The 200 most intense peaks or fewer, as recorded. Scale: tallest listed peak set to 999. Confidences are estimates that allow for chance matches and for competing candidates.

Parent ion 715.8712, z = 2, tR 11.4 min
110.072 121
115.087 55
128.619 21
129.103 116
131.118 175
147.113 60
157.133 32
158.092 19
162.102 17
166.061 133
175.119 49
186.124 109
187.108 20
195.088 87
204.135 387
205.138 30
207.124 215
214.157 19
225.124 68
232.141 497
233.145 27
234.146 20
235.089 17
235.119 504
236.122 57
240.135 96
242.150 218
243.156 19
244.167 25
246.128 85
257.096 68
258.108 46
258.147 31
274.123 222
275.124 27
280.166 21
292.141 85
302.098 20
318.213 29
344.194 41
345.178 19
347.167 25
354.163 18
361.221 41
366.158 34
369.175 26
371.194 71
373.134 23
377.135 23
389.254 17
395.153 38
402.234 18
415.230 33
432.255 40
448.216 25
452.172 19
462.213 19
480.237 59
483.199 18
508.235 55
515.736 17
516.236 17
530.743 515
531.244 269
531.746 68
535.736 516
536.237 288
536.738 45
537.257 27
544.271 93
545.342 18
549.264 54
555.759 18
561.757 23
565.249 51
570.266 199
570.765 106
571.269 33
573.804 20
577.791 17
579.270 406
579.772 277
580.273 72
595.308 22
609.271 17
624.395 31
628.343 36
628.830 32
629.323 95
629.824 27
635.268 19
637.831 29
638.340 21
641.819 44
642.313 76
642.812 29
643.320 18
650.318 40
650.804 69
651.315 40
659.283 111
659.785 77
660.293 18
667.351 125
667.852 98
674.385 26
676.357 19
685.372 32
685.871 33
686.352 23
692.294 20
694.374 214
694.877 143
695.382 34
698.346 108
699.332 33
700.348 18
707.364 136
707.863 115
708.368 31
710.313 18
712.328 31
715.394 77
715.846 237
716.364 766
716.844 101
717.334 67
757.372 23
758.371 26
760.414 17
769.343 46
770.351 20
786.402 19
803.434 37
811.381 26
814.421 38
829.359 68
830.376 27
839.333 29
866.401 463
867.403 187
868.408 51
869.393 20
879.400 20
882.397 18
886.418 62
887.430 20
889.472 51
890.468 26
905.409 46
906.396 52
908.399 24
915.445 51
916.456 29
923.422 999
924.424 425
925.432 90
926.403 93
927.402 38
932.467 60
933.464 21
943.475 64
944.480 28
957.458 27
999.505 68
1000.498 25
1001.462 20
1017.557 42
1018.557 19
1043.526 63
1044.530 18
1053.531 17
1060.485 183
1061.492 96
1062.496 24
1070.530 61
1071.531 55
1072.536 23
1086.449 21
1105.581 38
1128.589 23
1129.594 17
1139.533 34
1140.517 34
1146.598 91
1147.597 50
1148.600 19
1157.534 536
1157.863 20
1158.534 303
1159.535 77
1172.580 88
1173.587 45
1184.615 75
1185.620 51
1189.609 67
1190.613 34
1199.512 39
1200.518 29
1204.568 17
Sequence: IQEKEEELAR(+0.98)GK (fairly confident, 90%)
PTMs: citrullination on R10 | Formula: C60H103N17O23 | Calculated mass: 1429.7413 Da | Organism: Bos taurus | Neutral mass: 1429.728 Da | Order not fixed by the main ion series: I1-Q2
Peak annotations: 129.103 [y(1)-H2O], 147.113 [y(1)], 186.124 [y(2)-H2O], 187.108 [y(2)-NH3], 204.135 [y(2)], 205.138 [y(2) iso1], 214.157 [a(2)], 225.124 [b(2)-NH3], 242.150 [b(2)], 243.156 [b(2) iso1], 344.194 [y(3)-NH3], 354.163 [b(3)-NH3], 361.221 [y(3)], 371.194 [b(3)], 415.230 [y(4)-NH3], 432.255 [y(4)], 545.342 [y(5)], 595.308 [y(10)++], 674.385 [y(6)], 707.364 [prec-NH3++], 707.863 [prec-NH3++ iso1], 708.368 [prec-NH3++ iso2], 757.372 [b(6)], 786.402 [y(7)-NH3], 803.434 [y(7)], 869.393 [b(7)-NH3], 886.418 [b(7)], 887.430 [b(7) iso1], 915.445 [y(8)-NH3], 916.456 [y(8)-NH3 iso1], 932.467 [y(8)], 933.464 [y(8) iso1], 999.505 [b(8)], 1070.530 [b(9)], 1071.531 [b(9) iso1], 1072.536 [b(9) iso2], 1172.580 [y(10)-NH3], 1173.587 [y(10)-NH3 iso1], 1189.609 [y(10)], 1190.613 [y(10) iso1]

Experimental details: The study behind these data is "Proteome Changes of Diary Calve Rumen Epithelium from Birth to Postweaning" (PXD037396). The sample derives from Bos taurus. Sample details: strain: Holstein; material: rumen epithelium. Digestion of the proteins employed trypsin. Recorded with HCD fragmentation (instrument: Q Exactive HF).